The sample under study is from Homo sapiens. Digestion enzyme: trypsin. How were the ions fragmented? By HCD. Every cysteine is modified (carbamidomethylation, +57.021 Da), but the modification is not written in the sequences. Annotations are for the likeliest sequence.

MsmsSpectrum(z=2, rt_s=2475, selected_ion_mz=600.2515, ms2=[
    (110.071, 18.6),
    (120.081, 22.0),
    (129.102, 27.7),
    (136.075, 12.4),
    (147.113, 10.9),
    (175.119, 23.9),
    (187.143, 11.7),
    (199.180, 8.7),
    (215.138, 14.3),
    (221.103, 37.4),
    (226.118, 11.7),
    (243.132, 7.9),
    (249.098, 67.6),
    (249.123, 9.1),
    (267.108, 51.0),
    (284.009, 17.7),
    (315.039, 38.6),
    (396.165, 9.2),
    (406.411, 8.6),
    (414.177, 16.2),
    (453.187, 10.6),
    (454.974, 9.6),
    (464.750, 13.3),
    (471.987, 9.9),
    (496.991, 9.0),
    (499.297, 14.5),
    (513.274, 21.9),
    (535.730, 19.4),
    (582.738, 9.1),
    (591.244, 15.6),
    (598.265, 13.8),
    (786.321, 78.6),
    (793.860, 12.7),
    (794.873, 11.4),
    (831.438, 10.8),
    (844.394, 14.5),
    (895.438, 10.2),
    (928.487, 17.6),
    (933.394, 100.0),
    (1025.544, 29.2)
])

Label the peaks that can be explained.
175.119 -> y1 +R | 598.265 -> y4 +YME | 786.321 -> y6 +GM | 933.394 -> y7 +F | 535.730 -> y8++ +H | 267.108 -> b2 +EH | 414.177 -> b3 +F | 249.098 -> b2-H2O | 396.165 -> b3-H2O | 453.187 -> b4-H2O | 591.244 -> prec-H2O++ | 110.071 -> H immonium | 120.081 -> F immonium | 136.075 -> Y immonium

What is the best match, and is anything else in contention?
EHFGMYMER, 99%

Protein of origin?
Sorting nexin-25 (SNX25, Q9H3E2), residues 299 to 307.